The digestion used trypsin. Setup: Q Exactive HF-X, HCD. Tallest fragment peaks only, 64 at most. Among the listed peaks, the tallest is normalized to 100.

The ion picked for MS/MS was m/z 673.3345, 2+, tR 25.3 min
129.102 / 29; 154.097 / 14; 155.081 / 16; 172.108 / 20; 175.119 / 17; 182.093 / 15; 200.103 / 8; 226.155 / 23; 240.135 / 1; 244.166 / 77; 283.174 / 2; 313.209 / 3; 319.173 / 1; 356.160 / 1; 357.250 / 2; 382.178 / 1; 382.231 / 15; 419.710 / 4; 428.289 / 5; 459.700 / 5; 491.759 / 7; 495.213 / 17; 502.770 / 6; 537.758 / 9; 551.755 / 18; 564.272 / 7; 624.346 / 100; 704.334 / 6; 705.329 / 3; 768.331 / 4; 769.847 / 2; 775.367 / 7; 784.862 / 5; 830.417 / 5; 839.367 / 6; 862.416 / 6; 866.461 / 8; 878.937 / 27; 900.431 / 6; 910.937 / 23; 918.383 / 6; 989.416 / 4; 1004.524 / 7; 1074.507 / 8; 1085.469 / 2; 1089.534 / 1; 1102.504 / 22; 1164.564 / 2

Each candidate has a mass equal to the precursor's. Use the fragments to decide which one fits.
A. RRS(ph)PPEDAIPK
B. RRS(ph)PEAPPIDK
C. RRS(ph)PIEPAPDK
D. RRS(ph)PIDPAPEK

A, RRS(ph)PPEDAIPK. Matched b and y ions by option: 11 for A, 2 for B, 2 for C and 2 for D.

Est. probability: 99%
Peak identities: y1-H2O (129.102), y2-H2O (226.155), y2 (244.166), b2 (313.209), y3 (357.250), b3-H3PO4 (382.231), y4 (428.289), b7^2 (459.700), b8^2 (495.213), b9-H3PO4^2 (502.770), b9^2 (551.755), precursor-H3PO4^2 (624.346), y8 (866.461), b7 (918.383), b8 (989.416), b9-H3PO4 (1004.524), a9 (1074.507), b9-NH3 (1085.469), b9 (1102.504)